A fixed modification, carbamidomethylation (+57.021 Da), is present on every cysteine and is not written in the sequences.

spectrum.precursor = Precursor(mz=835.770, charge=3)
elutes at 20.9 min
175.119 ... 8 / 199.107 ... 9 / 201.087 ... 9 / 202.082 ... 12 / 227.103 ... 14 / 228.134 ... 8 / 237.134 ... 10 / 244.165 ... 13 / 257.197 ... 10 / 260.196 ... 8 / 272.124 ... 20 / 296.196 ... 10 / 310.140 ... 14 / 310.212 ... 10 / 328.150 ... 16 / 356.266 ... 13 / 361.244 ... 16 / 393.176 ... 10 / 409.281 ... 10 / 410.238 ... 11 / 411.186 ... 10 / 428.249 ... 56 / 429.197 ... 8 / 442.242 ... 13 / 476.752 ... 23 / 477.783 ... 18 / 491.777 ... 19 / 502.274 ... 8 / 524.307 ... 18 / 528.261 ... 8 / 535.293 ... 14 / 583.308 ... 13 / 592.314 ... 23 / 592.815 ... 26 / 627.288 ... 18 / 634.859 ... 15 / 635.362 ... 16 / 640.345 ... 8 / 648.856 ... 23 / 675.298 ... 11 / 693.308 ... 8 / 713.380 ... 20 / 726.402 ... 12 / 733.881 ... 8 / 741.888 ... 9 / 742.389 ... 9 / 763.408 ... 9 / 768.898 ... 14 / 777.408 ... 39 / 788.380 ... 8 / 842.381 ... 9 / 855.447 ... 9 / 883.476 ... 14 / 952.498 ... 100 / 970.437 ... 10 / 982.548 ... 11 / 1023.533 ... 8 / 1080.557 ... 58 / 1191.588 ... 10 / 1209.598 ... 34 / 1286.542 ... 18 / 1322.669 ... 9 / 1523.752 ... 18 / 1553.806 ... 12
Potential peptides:
1. KKVFNEHVSNLEGAPETTYTIK: 99%
Modifications: none; Chemical formula: C112H177N29O36; Calculated mass: 2504.2911 Da; Explained intensity: 68%; Cleavages seen: 15 of 21; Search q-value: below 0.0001; Source protein: Exported protein (VSAL_II0969, B6ESN2); Protein positions: 131-152; Species: Aliivibrio salmonicida; Observed mass: 2504.288 Da
Ions assigned: [(260.196, "y2"), (361.244, "y3"), (524.307, "y4"), (726.402, "y6"), (855.447, "y7"), (952.498, "y8"), (476.752, "y8++"), (1023.533, "y9"), (1080.557, "y10"), (1209.598, "y11"), (1523.752, "y14"), (257.197, "b2"), (356.266, "b3"), (883.476, "b7"), (442.242, "b7++"), (982.548, "b8"), (491.777, "b8++"), (535.293, "b9++"), (592.314, "b10++"), (648.856, "b11++"), (713.380, "b12++"), (741.888, "b13++"), (1553.806, "b14"), (777.408, "b14++"), (1191.588, "y11-H2O"), (583.308, "b10-H2O++"), (640.345, "b11-NH3++"), (768.898, "b14-NH3++"), (199.107, "PE-CO internal"), (202.082, "SN internal"), (227.103, "PE internal"), (228.134, "NL internal"), (237.134, "HV internal"), (310.140, "PET-H2O internal"), (328.150, "PET internal"), (429.197, "PETT internal"), (693.308, "PETTYT internal"), (592.815, "b10++ M+1"), (742.389, "b13++ M+1")]

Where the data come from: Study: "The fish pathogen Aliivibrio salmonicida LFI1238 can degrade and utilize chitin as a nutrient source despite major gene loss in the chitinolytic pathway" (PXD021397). Source species: Aliivibrio salmonicida LFI1238. The sample: strain: LFI1238; medium: minimal medium with 1% beta-chitin as sole carbon source; time: mid-exponential phase. Protease used: trypsin. Fragmentation: HCD; instrument: Q Exactive.